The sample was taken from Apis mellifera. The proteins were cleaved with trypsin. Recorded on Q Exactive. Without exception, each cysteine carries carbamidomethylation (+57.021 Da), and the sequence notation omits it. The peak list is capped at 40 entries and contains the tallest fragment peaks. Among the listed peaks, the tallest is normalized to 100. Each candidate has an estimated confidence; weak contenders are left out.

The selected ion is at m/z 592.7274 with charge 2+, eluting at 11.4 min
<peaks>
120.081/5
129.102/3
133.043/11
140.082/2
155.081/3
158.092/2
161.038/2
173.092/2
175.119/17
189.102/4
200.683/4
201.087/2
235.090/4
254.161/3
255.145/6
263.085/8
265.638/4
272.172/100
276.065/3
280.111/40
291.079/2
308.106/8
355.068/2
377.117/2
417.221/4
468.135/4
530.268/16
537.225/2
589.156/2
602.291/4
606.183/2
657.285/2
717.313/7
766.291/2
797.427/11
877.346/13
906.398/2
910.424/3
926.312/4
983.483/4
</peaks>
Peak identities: 175.12 y1, 272.17 y2, 602.29 y5, 717.31 y6, 877.35 y7, 308.11 b2, 468.14 b3, 158.09 y1-17, 254.16 y2-18, 255.15 y2-17, 133.04 a1, 280.11 a2, 276.07 int(CD), 120.08 Imm-F
Best match: CFCDTNDPR
ID confidence: 99%
PTMs: only the fixed ones
Monoisotopic mass: 1183.4386 Da
Precursor error: +1.4 ppm
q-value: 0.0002
Protein's organism: Apis mellifera
Neutral mass: 1183.440 Da